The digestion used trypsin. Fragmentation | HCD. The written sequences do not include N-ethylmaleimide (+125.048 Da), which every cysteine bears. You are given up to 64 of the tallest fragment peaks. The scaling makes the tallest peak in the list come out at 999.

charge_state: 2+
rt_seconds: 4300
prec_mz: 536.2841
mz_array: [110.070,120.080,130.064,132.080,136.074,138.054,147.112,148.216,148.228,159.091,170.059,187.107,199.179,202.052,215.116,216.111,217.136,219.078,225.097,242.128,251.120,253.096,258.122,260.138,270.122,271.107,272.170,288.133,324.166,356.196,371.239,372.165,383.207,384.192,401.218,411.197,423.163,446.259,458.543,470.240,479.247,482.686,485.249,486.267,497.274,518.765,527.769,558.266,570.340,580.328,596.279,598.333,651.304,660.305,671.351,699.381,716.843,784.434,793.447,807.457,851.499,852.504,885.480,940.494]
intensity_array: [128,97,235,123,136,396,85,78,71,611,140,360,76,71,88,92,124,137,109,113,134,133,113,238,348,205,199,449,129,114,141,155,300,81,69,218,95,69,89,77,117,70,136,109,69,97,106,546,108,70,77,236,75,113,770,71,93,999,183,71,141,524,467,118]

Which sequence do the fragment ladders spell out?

The precursor at m/z 536.2841 with charge 2+ has a neutral mass of 1070.554 Da.

Starting from water plus a proton (19.018), the y series reads from the C-terminus:
y2 187.107: +168.089 = a mass that would fit A + P
y3 324.166: +137.059 = H
y4 411.197: +87.031 = S
y5 558.266: +147.069 = F
y6 671.351: +113.085 = L/I
y7 784.434: +113.083 = L/I
y8 885.480: +101.046 = T
Delta mass, final y ion to intact peptide (MH+): 186.08 = W

b-ion ladder, read starting at the N-terminus, from a single proton (1.007):
b2 288.133: +287.126 = a mass that would fit M + R, or T + W
b3 401.218: +113.085 = L/I

Result: WTLLFSH(168.089 Da), incomplete where a mass is shown. Read L as L or I.

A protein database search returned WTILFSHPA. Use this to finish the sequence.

168.089: PA, 168.090 by calculation
Calculated mass 1070.555 Da; observed 1070.554 Da.

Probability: 99%
Interpreted peaks:
784.434	y7
671.351	y6
159.091	immonium W
558.266	y5
885.480	y8
288.133	b2
187.107	y2
270.122	b2-18
383.207	b3-18
260.138	a2
411.197	y4
372.165	internal FSH
485.249	internal LFSH
324.166	y3
110.070	immonium H
225.097	internal SH
527.769	p-17^2
120.080	immonium F
401.218	b3